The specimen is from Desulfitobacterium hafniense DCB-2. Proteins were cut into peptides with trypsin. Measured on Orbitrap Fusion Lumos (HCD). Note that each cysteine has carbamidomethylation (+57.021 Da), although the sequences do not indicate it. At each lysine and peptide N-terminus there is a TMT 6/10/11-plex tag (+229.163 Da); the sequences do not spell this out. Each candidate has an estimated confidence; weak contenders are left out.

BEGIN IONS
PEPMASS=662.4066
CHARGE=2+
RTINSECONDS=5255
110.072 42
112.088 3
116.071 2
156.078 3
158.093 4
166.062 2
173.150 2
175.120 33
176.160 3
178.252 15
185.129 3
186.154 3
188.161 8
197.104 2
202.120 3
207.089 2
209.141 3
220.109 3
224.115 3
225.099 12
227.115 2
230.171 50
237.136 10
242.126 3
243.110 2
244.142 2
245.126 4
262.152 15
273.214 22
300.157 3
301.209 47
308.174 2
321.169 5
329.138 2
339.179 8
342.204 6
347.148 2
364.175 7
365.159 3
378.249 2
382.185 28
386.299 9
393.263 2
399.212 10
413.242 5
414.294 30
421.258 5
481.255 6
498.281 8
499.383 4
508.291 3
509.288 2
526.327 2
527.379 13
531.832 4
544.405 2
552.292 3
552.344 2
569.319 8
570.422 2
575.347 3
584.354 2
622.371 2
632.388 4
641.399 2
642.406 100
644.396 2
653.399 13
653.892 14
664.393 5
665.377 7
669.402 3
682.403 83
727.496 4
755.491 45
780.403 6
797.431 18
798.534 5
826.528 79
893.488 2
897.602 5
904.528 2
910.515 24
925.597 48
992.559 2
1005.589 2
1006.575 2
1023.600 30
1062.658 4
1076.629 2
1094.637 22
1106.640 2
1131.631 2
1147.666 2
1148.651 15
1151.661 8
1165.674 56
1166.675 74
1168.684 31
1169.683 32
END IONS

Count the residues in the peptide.
The peptide has 10 residues.

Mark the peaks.
imm(H) (110.072) | imm(R-NH3) (112.088) | y_1-NH3 (158.093) | y_1 (175.120) | int(LA) (185.129) | int(HS-CO) (197.104) | int(HS-H2O) (207.089) | int(VH-CO) (209.141) | int(HS) (225.099) | whole tag (230.171) | int(VH) (237.136) | y_2-H2O (244.142) | y_2-NH3 (245.126) | y_2 (262.152) | a_1 (273.214) | int(DLA) (300.157) | b_1 (301.209) | int(AVH) (308.174) | int(LLD) (342.204) | y_3-NH3 (382.185) | a_2 (386.299) | y_3 (399.212) | int(LDLA) (413.242) | b_2 (414.294) | int(LAVH) (421.258) | y_4-NH3 (481.255) | y_4 (498.281) | a_3 (499.383) | b_3 (527.379) | b_8++ (531.832) | y_5-NH3 (552.292) | y_5 (569.319) | b_9++ (575.347) | b_4 (642.406) | precursor-H2O++ (653.399) | precursor-NH3++ (653.892) | y_6-H2O (664.393) | y_6-NH3 (665.377) | y_6 (682.403) | a_5 (727.496) | b_5 (755.491) | y_7-NH3 (780.403) | y_7 (797.431) | a_6 (798.534) | b_6 (826.528) | y_8-NH3 (893.488) | a_7 (897.602) | y_8 (910.515) | b_7 (925.597) | y_9-H2O (1005.589) | y_9-NH3 (1006.575) | y_9 (1023.600) | b_8 (1062.658)

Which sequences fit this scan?
  ALLDLAVHSR, probability 99%